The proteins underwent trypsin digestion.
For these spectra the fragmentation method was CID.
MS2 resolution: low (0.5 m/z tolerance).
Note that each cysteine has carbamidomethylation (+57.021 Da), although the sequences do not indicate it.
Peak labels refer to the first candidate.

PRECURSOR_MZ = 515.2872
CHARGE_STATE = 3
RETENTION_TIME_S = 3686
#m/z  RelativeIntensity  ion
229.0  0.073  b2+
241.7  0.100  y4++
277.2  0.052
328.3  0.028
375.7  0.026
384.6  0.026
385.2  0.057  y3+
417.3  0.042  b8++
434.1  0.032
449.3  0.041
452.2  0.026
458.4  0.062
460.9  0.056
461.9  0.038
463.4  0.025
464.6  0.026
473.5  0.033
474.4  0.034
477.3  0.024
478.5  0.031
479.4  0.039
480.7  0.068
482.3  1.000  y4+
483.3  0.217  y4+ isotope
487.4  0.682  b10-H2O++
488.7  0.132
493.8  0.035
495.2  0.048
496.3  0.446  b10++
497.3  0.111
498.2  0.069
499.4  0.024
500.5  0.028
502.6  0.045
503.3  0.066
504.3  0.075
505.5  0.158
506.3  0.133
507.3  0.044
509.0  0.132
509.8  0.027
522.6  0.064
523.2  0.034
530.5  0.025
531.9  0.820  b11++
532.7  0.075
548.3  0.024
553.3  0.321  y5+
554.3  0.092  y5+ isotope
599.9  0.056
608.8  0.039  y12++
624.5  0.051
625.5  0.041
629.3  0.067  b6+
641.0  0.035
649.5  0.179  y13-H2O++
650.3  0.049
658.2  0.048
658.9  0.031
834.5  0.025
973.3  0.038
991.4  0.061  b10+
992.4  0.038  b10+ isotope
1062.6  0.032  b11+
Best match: VEVTTVFGSAAPPLR
Probability correct: 0.99
Runners-up: none
Modifications: none
Theoretical neutral mass: 1542.8406 Da
Intensity explained: 64%
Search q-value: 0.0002
Observed mass: 1542.840 Da